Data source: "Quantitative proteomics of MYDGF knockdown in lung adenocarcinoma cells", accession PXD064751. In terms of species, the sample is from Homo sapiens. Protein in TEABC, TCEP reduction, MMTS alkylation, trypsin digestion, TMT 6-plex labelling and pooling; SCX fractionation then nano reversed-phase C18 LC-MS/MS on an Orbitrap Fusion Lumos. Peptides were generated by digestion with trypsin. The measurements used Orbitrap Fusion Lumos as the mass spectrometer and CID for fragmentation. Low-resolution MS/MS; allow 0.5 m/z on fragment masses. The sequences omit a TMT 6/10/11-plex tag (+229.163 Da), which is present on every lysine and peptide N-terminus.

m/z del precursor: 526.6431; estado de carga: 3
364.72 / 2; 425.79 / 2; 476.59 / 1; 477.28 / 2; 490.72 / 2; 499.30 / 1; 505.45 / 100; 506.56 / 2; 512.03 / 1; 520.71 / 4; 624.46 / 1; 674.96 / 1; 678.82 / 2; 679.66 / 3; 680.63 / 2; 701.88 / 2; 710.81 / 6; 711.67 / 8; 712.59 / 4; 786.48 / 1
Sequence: TAGLRPM[+15.9949]ETK (high, 90%)
Mods: oxidation on M7; Mass error: +3.9 ppm; Intensity explained: 4%; Bond coverage: 1 of 9; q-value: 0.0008; From protein: Glycylpeptide N-tetradecanoyltransferase 1 (NMT1, P30419); Protein positions: 335-344; Protein's organism: Homo sapiens; Precursor neutral mass: 1576.907 Da; Order taken from the database: T1-R5, P6-K10
Assignments: {"520.71": "p-H2O+++", "425.79": "y5++"}